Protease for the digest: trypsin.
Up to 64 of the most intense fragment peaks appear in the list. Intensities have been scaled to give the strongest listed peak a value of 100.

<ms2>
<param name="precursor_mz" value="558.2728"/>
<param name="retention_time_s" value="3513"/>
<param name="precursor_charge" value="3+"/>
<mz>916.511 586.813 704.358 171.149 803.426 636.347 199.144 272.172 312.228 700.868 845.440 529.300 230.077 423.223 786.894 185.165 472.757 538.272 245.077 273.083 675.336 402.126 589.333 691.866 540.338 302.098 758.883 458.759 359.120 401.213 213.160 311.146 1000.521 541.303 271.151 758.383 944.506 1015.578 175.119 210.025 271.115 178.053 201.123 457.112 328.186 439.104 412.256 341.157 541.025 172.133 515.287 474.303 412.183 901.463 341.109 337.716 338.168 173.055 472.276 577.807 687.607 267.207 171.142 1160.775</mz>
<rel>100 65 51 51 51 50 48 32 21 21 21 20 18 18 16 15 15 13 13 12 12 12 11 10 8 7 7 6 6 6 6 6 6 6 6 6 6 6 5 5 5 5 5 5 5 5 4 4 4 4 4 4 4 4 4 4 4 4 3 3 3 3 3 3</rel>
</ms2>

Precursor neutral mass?
1671.797 Da, i.e. (m/z − 1.00728) × 3.

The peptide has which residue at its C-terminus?
R, that is, arginine.

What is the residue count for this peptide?
The peptide has 15 residues.

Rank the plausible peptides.
#1 (carb)-GGDEVDLVGLHHEPR	85%
#2 another sequence or form	15%

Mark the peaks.
175.12 y1+; 272.17 y2+; 273.08 b3+; 302.10 internal GDE; 328.19 internal VDL; 338.17 y5++; 401.21 y3+; 402.13 b4+; 423.22 y7++; 472.76 y8++; 529.30 y9++; 538.27 y4+; 577.81 y10-H2O++; 586.81 y10++; 636.35 y11++; 675.34 y5+; 691.87 y12-H2O++; 700.87 y12++; 758.38 y13++; 758.88 y13++ 13C; 786.89 y14++; 845.44 y7+; 944.51 y8+

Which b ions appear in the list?
b3 and b4.

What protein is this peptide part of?
Elongation factor Tu (tuf, Q3ZXX3), residues 244 to 258.

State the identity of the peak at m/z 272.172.
m/z 272.172 is assigned as y2+, that is, the last 2 residues (PR), charge 1+.

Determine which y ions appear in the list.
y1, y2, y3, y4, y5, y7, y8, y9, y10, y11, y12, y13 and y14.